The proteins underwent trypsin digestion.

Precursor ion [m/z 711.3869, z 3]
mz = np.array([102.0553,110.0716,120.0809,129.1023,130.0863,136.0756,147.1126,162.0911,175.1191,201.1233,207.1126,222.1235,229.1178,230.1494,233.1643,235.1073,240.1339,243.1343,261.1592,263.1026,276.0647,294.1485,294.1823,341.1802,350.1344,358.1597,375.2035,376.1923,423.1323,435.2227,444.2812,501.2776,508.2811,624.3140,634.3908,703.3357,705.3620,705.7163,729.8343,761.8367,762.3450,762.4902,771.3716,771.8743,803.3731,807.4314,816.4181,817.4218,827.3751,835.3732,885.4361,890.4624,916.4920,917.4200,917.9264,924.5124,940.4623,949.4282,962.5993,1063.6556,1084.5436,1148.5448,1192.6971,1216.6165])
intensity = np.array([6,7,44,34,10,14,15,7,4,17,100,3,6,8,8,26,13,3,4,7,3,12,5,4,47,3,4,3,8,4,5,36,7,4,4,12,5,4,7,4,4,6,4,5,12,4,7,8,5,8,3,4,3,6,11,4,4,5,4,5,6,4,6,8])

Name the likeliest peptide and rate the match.
(-17.03)-QKTEDELLETSLKLNLFK [confident]

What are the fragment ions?
147.1126: y1 | 294.1823: y2 | 261.1592: y4++ | 634.3908: y5 | 762.4902: y6 | 962.5993: y8 | 1063.6556: y9 | 1192.6971: y10 | 240.1339: b2 | 341.1802: b3 | 827.3751: b7 | 940.4623: b8 | 129.1023: y1-H2O | 130.0863: y1-NH3 | 222.1235: b2-H2O | 162.0911: b3-H2O++ | 705.7163: precursor-NH3+++ | 358.1597: internal-DEL | 102.0553: imm(E) | 120.0809: imm(F)
Probable co-eluting peptide: LFNLVHQAYEVLSDPQTR, 3+, precursor 710.70. Ions: 175.1191: y1 | 375.2035: b3 | 501.2776: y4 | 703.3357: y6 | 816.4181: y7